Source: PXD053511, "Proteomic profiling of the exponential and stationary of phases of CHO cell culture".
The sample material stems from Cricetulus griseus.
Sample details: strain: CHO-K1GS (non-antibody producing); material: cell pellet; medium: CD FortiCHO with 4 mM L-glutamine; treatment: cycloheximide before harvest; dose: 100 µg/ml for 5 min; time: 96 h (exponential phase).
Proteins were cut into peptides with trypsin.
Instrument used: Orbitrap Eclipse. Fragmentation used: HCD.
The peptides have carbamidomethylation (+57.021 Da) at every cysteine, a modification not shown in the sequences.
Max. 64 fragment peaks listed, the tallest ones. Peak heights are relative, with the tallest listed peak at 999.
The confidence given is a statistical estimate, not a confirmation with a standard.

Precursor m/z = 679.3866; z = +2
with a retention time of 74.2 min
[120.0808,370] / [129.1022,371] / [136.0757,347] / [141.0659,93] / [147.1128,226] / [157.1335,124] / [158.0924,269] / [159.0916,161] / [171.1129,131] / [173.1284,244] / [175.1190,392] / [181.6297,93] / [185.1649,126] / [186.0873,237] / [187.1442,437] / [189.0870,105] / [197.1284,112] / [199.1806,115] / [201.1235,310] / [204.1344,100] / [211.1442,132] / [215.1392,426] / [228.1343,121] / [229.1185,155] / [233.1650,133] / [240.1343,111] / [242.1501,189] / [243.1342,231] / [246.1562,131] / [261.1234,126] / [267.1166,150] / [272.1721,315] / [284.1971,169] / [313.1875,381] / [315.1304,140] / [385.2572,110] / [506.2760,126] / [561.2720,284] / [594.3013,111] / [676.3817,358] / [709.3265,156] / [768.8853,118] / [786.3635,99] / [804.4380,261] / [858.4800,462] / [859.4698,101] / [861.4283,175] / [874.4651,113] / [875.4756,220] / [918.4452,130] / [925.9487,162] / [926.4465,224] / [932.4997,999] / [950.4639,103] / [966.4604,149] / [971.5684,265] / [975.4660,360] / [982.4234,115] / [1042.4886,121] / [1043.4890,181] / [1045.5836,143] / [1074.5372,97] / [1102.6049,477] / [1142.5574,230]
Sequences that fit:
#1 AAIGLGAQGLMLSR (99%)
Modifications: none
Chemical formula: C58H104N18O17S
Monoisotopic mass: 1356.7548 Da
Precursor mass error: +2.9 ppm
Share of listed intensity explained: 30%
Bonds covered: 8 of 13
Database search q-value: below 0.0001
Protein: 2-hydroxyacyl-CoA lyase 2 (Ilvbl, A0A061I2U9)
Residues: 595-608
Organism: Cricetulus griseus
Stretches of unproven order: A1-I3, G9-L10, M11-S13
Peak annotations: y1-NH3 (158.0924), y1 (175.1190), internal-GLG (228.1343), internal-AIG (242.1501), internal-IGL (284.1971), b4 (313.1875), y4 (506.2760), y6 (676.3817), y7 (804.4380), y8 (875.4756), y9 (932.4997), y10 (1045.5836), y11 (1102.6049)